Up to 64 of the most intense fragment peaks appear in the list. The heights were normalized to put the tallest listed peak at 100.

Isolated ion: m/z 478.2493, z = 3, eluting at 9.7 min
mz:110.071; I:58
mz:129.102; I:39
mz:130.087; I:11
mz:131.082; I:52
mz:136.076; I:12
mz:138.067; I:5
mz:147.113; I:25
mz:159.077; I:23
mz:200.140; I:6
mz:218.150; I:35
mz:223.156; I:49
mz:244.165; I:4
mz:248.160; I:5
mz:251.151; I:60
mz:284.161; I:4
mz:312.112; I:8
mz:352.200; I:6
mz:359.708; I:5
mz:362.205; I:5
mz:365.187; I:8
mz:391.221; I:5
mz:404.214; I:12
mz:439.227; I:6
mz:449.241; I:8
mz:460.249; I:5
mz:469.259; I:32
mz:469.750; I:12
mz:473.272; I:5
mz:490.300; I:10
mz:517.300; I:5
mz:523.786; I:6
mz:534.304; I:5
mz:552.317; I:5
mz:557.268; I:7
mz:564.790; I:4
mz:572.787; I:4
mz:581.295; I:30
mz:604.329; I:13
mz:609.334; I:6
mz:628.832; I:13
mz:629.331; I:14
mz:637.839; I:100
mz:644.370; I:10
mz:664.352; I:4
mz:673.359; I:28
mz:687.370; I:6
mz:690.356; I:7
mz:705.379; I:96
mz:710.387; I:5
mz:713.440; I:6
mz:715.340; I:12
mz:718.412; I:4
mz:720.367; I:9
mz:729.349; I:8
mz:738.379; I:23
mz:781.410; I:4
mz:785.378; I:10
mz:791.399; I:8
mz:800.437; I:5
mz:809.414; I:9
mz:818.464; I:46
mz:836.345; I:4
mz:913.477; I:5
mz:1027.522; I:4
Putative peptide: SALDRGDIDKNTK (90%)
Error: -4.0 ppm; Explained intensity: 39%; Bond coverage: 9 of 12; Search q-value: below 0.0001; Source protein: Cysteine synthase (Celly_2945, F0RC98); Location: 52-64; Species: Cellulophaga lytica; Neutral mass: 1431.726 Da
Annotation:
mz:110.071; I:58; assignment:unassigned
mz:129.102; I:39; assignment:y1-H2O
mz:130.087; I:11; assignment:y1-NH3
mz:131.082; I:52; assignment:a2
mz:136.076; I:12; assignment:unassigned
mz:138.067; I:5; assignment:unassigned
mz:147.113; I:25; assignment:y1
mz:159.077; I:23; assignment:b2
mz:200.140; I:6; assignment:unassigned
mz:218.150; I:35; assignment:unassigned
mz:223.156; I:49; assignment:unassigned
mz:244.165; I:4; assignment:a3
mz:248.160; I:5; assignment:y2
mz:251.151; I:60; assignment:unassigned
mz:284.161; I:4; assignment:unassigned
mz:312.112; I:8; assignment:unassigned
mz:352.200; I:6; assignment:unassigned
mz:359.708; I:5; assignment:y6^2+
mz:362.205; I:5; assignment:y3
mz:365.187; I:8; assignment:unassigned
mz:391.221; I:5; assignment:unassigned
mz:404.214; I:12; assignment:unassigned
mz:439.227; I:6; assignment:unassigned
mz:449.241; I:8; assignment:y12^3+
mz:460.249; I:5; assignment:unassigned
mz:469.259; I:32; assignment:unassigned
mz:469.750; I:12; assignment:unassigned
mz:473.272; I:5; assignment:y4-NH3
mz:490.300; I:10; assignment:y4
mz:517.300; I:5; assignment:unassigned
mz:523.786; I:6; assignment:y9^2+
mz:534.304; I:5; assignment:unassigned
mz:552.317; I:5; assignment:unassigned
mz:557.268; I:7; assignment:unassigned
mz:564.790; I:4; assignment:unassigned
mz:572.787; I:4; assignment:y10-NH3^2+
mz:581.295; I:30; assignment:y10^2+
mz:604.329; I:13; assignment:unassigned
mz:609.334; I:6; assignment:unassigned
mz:628.832; I:13; assignment:y11-H2O^2+
mz:629.331; I:14; assignment:y11-NH3^2+
mz:637.839; I:100; assignment:y11^2+
mz:644.370; I:10; assignment:unassigned
mz:664.352; I:4; assignment:y12-H2O^2+
mz:673.359; I:28; assignment:y12^2+
mz:687.370; I:6; assignment:unassigned
mz:690.356; I:7; assignment:unassigned
mz:705.379; I:96; assignment:unassigned
mz:710.387; I:5; assignment:unassigned
mz:713.440; I:6; assignment:unassigned
mz:715.340; I:12; assignment:b7
mz:718.412; I:4; assignment:y6
mz:720.367; I:9; assignment:unassigned
mz:729.349; I:8; assignment:unassigned
mz:738.379; I:23; assignment:unassigned
mz:781.410; I:4; assignment:unassigned
mz:785.378; I:10; assignment:unassigned
mz:791.399; I:8; assignment:unassigned
mz:800.437; I:5; assignment:unassigned
mz:809.414; I:9; assignment:unassigned
mz:818.464; I:46; assignment:unassigned
mz:836.345; I:4; assignment:unassigned
mz:913.477; I:5; assignment:unassigned
mz:1027.522; I:4; assignment:unassigned
Further peaks fit a co-eluting peptide: HLTSIGEAK [z=2] - 218.150: y2, 251.151: b2, 352.200: b3, 404.214: y4, 517.300: y5, 552.317: b5, 604.329: y6, 609.334: b6, 705.379: y7, 738.379: b7, 809.414: b8, 818.464: y8

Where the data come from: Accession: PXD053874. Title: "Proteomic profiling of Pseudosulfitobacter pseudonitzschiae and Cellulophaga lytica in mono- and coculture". The study's record names Cellulophaga lytica and Pseudosulfitobacter pseudonitzschiae. Digest: trypsin. Fragmentation was carried out by HCD, with Orbitrap Exploris 480 as the instrument.